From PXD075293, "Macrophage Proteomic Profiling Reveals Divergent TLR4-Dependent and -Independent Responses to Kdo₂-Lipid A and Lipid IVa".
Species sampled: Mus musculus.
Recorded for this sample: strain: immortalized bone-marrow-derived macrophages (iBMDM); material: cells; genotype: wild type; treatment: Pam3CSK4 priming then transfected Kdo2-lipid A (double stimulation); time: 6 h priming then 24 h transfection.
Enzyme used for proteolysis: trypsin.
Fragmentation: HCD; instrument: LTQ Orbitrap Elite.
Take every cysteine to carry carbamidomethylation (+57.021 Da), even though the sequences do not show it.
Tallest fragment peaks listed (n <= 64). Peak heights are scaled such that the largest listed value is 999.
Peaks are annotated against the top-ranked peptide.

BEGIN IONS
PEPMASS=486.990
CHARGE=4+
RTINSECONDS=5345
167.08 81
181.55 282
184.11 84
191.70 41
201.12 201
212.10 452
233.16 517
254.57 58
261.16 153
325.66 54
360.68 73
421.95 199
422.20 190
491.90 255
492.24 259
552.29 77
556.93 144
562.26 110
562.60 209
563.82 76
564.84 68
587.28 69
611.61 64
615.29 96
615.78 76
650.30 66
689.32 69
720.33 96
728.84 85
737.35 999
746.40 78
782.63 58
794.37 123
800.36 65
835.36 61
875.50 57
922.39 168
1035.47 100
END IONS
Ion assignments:
internal PN-CO	184.11
internal LS	201.12
internal PN	212.10
a2	233.16
b2	261.16
y6²⁺	360.68
y15⁴⁺	421.95
y15⁴⁺ iso1	422.20
y13³⁺	491.90
y13³⁺ iso1	492.24
b5-NH3	552.29
y15³⁺	562.26
y15³⁺ iso1	562.60
y11²⁺	615.29
internal PNPFGH	650.30
y13-NH3²⁺	728.84
y13²⁺	737.35
y14²⁺	794.37
y7	835.36
y8	922.39
y9	1035.47
What it could be:
* IFPNPFGHLSDSFSHSR, probability 99%
Modified residues: none | Matched intensity: 76% | Bond coverage: 8 of 16 | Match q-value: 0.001 | Taxon: Mus musculus | Cleavage: one end was not made by the enzyme | Residues the ladder does not order: I1-F2, P5-F6, G7-H8, S12-R17